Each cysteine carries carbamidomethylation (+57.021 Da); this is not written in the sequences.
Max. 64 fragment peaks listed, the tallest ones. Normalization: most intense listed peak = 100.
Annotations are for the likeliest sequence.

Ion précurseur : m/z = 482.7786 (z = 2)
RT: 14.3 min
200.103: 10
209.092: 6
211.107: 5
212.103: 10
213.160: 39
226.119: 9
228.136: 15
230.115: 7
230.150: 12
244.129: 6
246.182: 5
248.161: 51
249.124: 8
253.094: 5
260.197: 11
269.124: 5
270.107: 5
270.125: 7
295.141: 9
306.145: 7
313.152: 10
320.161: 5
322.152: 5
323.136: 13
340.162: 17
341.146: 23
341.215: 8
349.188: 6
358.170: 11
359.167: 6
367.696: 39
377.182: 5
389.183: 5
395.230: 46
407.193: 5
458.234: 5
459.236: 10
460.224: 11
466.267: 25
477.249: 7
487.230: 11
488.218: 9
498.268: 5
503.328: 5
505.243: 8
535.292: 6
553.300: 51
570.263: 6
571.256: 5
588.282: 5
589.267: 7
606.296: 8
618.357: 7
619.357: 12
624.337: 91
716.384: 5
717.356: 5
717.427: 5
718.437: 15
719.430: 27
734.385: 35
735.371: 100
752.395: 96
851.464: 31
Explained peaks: 735.371 (y7-NH3); 752.395 (y7); 624.337 (y6); 553.300 (y5); 248.161 (y2); 395.230 (y3); 213.160 (b2); 367.696 (y7-H2O²⁺); 734.385 (y7-H2O); 851.464 (y8); 466.267 (y4); 228.136 (internal VQ); 230.150 (y2-H2O); 358.170 (internal QASA); 212.103 (internal ASA-H2O); 200.103 (internal QA); 249.124 (internal FT); 341.215 (b3); 230.115 (internal ASA); 306.145 (internal SAF); 535.292 (y5-H2O); 407.193 (internal SAFT); 377.182 (internal ASAF); 320.161 (internal AFT)
Match: IVQASAFTK
ID confidence: 99%
Mods: none
Precursor error: +3.8 ppm
Intensity explained: 68%
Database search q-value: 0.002
Neutral mass: 963.543 Da
Order not shown by the fragments: T8-K9

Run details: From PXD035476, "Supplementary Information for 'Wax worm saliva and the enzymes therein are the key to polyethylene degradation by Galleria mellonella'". Sampled organism(s): Galleria mellonella. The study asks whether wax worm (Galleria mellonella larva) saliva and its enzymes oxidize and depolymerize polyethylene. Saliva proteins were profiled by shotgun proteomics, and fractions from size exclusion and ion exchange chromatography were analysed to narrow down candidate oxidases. Saliva diluted in Tris-Cl/NaCl/DTT/glycerol buffer; tryptic peptides separated on Easy-nLC 1000 with PepMap C18 (15 cm), 60 min gradient; Q Exactive HF, data-dependent top-15 HCD, positive mode; Sequest/Proteome Discoverer search. Cleaved with trypsin. Mass spectrometer: Q Exactive HF.